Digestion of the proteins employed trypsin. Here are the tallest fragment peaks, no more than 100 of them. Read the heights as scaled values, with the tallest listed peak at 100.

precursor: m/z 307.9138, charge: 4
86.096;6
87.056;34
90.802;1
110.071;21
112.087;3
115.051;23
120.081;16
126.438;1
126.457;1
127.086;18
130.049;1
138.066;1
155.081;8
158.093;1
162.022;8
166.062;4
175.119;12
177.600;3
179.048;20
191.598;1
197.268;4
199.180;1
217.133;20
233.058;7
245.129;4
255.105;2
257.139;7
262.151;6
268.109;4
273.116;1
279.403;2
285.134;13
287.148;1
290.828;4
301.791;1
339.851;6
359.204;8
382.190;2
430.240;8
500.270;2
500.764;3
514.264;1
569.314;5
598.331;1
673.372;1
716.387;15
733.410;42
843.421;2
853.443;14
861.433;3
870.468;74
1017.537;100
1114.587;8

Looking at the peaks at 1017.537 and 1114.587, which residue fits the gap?
The distance between the peaks is 97.050, which fits the residue mass of proline (P), 97.053.

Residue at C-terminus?
Arginine, R.

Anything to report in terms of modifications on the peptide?
No, none to report.

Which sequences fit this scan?
1. GGPFHFRAPSR (near certain, 99%)

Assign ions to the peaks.
y_1: 175.12
y_2: 262.15
y_3: 359.20
y_4: 430.24
y_6: 733.41
y_7: 870.47
y_7³⁺: 290.83
y_8: 1017.54
y_8³⁺: 339.85
y_9: 1114.59
y_9⁴⁺: 279.40
b_2: 115.05
y_1-NH3: 158.09
y_5-NH3: 569.31
y_6-NH3: 716.39
y_7-NH3: 853.44
y_8-H2O²⁺: 500.27
y_8-NH3²⁺: 500.76
a_2: 87.06
int. GP-CO: 127.09
int. GP: 155.08
int. PF-CO: 217.13
int. PF: 245.13
int. FH-CO: 257.14
int. FH: 285.13
int. PFH: 382.19
imm H: 110.07
imm R-NH3: 112.09
imm F: 120.08